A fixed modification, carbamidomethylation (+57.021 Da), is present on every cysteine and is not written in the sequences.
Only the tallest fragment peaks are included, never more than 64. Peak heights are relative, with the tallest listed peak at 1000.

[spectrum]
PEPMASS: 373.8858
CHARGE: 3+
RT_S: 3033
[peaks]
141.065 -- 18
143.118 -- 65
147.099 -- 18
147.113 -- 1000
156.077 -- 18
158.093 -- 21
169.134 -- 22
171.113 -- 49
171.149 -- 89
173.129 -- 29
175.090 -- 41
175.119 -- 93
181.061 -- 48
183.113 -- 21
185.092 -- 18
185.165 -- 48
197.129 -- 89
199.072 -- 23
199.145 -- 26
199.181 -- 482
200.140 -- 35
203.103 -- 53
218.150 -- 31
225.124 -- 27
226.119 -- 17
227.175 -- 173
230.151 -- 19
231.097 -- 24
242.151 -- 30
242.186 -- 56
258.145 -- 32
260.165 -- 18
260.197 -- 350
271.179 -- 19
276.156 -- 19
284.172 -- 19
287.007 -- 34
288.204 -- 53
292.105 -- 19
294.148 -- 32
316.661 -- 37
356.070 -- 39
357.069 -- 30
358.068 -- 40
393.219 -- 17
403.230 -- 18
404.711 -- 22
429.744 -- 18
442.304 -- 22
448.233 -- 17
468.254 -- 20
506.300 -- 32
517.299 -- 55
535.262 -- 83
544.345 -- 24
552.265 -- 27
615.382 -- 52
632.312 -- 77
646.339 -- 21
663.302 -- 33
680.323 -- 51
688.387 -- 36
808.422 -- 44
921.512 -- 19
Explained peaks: {"y1": 147.113, "a2": 171.149, "b2": 199.145, "y2-H2O": 258.145, "y2": 276.156, "y6^2": 404.711, "y4": 552.265, "y5-NH3": 663.302, "y5": 680.323, "y6": 808.422, "y7": 921.512}
Candidates: {"VVLKQEFEK": "99%"}
Modifications: none
Molecular formula: C52H86N12O15
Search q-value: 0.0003
Protein match: Early endosome antigen 1 (Eea1, A0A8I6AIN6)
Organism: Rattus norvegicus
Precursor neutral mass: 1118.636 Da

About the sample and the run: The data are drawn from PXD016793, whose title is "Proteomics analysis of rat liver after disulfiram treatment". Sample: Rattus norvegicus. Recorded for this sample: strain: Sprague-Dawley; material: liver; treatment: none (standard diet alone); dose: 0 mg/kg body weight; medium: standard diet; time: 12 weeks. Peptides were generated by digestion with trypsin. Acquisition details: instrument Q Exactive, fragmentation HCD.